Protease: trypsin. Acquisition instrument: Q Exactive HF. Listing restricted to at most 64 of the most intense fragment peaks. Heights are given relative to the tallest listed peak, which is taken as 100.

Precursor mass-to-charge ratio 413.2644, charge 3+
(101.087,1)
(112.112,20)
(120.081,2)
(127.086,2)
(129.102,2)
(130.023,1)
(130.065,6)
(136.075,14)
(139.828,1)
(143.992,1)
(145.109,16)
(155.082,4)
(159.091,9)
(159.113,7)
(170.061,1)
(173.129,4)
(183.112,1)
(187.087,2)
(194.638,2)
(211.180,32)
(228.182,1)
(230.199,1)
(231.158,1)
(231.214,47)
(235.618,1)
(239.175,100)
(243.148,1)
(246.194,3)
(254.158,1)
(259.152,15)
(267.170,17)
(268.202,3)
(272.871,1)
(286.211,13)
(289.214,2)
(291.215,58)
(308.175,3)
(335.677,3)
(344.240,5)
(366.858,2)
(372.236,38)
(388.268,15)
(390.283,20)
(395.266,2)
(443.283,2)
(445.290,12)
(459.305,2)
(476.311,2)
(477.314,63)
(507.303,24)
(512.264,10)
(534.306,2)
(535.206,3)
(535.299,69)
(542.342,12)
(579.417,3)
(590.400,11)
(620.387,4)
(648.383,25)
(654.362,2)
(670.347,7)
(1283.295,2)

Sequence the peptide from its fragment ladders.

Converting the precursor at m/z 413.2644 (3+) to neutral mass gives 1236.771 Da.

y ions, from the C-terminus, starting at water plus a proton (19.018):
y1 291.215: +272.197 = K(+144.10)
y2 390.283: +99.068 = V
y3 477.314: +87.031 = S
y4 590.400: +113.086 = L/I
MH+ - last y ion: 647.38 = a gap of unknown composition

Beginning at a proton (1.007), read the b ions from the N-terminus:
b1 259.152: +258.145 = N with the terminal +144.10
b2 372.236: +113.084 = L/I
b3 535.299: +163.063 = Y
b4 648.383: +113.084 = L/I

The spectrum is assigned to [+144.1021]-NLYIISVK[+144.1021], calculated mass 1236.769 Da. Caveat: nothing in these steps tells L from I.

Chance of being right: 99%
Fragment annotation: immonium Y = 136.075; intact tag = 145.109; a1 = 231.158; b1 = 259.152; y1 = 291.215; a2 = 344.240; b2 = 372.236; y2 = 390.283; y3-H2O = 459.305; y3 = 477.314; a3 = 507.303; b3 = 535.299; y4 = 590.400; a4 = 620.387; b4 = 648.383